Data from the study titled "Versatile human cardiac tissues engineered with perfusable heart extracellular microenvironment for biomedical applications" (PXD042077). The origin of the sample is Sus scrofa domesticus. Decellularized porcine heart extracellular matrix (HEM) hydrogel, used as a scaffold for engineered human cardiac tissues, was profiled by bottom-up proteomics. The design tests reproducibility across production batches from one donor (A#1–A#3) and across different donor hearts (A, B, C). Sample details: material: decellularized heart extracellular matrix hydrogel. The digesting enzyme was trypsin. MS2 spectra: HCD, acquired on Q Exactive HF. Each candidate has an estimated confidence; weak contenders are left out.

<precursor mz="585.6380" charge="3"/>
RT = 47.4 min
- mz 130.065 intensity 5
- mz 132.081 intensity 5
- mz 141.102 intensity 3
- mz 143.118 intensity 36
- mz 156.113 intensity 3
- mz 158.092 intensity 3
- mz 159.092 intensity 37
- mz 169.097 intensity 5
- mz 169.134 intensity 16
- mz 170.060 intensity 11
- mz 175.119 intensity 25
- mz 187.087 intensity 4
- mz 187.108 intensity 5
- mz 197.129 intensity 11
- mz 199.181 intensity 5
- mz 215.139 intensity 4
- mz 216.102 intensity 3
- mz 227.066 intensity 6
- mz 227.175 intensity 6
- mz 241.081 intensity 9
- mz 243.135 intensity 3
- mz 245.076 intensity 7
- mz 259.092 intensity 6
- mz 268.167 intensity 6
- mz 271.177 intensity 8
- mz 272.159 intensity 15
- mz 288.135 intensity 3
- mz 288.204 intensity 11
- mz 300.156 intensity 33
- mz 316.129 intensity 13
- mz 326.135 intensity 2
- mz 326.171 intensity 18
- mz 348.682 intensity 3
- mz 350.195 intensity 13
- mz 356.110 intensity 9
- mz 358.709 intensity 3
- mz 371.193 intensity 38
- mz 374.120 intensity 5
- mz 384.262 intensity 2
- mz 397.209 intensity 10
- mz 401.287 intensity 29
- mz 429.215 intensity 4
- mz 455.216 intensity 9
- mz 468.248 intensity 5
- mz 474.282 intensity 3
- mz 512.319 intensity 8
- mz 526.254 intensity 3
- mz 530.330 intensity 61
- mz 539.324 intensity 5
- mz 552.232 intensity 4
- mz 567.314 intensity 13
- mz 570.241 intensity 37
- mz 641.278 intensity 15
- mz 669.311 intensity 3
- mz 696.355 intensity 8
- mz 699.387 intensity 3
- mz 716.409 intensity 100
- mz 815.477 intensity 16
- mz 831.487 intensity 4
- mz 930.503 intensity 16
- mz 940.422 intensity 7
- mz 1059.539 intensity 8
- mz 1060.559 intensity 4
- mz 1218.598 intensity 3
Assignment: (cam)-LEAPVEEDVWEILR 0.75
Observed mass: 1753.892 Da
Identified fragments: int(AP-CO) = 141.102; a1 = 143.118; y1-NH3 = 158.092; imm. W = 159.092; int(AP) = 169.097; int(PV-CO) = 169.134; y1 = 175.119; int(PV) = 197.129; int(IL-CO) = 199.181; int(EI-CO) = 215.139; int(ED-H2O) = 227.066; int(IL) = 227.175; int(EE-H2O) = 241.081; int(EI) = 243.135; int(ED) = 245.076; int(EE) = 259.092; int(APV) = 268.167; y2-NH3 = 271.177; a2 = 272.159; int(WE-CO) = 288.135; y2 = 288.204; b2 = 300.156; int(WE) = 316.129; int(PVE) = 326.171; y5-NH3^2 = 350.195; int(EED-H2O) = 356.110; y5^2 = 358.709; b3 = 371.193; int(EED) = 374.120; y3-NH3 = 384.262; int(EAPV) = 397.209; y3 = 401.287; int(WEI) = 429.215; int(PVEE) = 455.216; b4 = 468.248; y4-H2O = 512.319; y4 = 530.330; b5 = 567.314; int(PVEED) = 570.241; int(PVEEDV) = 669.311; b6 = 696.355; y5-NH3 = 699.387; y5 = 716.409; y6 = 815.477; y7 = 930.503; b8 = 940.422; y8 = 1059.539